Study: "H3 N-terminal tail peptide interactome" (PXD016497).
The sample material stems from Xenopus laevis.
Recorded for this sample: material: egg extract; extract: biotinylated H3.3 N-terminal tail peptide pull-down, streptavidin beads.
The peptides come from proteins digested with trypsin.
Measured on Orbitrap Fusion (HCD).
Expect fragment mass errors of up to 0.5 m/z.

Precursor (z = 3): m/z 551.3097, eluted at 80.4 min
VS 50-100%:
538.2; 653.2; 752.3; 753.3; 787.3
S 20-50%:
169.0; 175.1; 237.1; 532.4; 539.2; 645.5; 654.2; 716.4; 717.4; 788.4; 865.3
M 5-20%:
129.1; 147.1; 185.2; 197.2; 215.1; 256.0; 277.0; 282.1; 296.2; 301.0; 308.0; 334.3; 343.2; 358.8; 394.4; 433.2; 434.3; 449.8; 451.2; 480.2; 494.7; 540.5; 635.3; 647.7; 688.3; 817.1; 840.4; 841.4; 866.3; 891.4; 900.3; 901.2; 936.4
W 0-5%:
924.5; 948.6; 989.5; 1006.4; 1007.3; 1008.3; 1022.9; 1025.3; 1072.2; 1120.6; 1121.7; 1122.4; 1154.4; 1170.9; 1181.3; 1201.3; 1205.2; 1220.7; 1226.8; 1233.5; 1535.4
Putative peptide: VHPVVLAAIVDSFER
Match probability: 99%
Formula: C76H122N20O21; Calculated monoisotopic mass: 1650.9093 Da; Precursor error: -1.3 ppm; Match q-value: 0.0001; Precursor neutral mass: 1650.907 Da; Order not shown by the fragments: V1-H2, F13-E14
Fragment ions: y1 175.1; b2 237.1; b3 334.3; b7^2 358.8; b8^2 394.4; b4 or y7^2 433.2; y3 451.2; b5 532.4; y4 538.2; y4 isotope 539.2; y5-H2O 635.3; b6 645.5; y5 653.2; y5 isotope 654.2; b7 716.4; b7 isotope 717.4; y6 752.3; y6 isotope 753.3; b8 787.3; b8 isotope 788.4; y7 865.3; y7 isotope 866.3; b9 900.3; y8 936.4; y9-H2O 989.5; y9 1007.3; y9 isotope 1008.3; y10 1120.6; y10 isotope 1121.7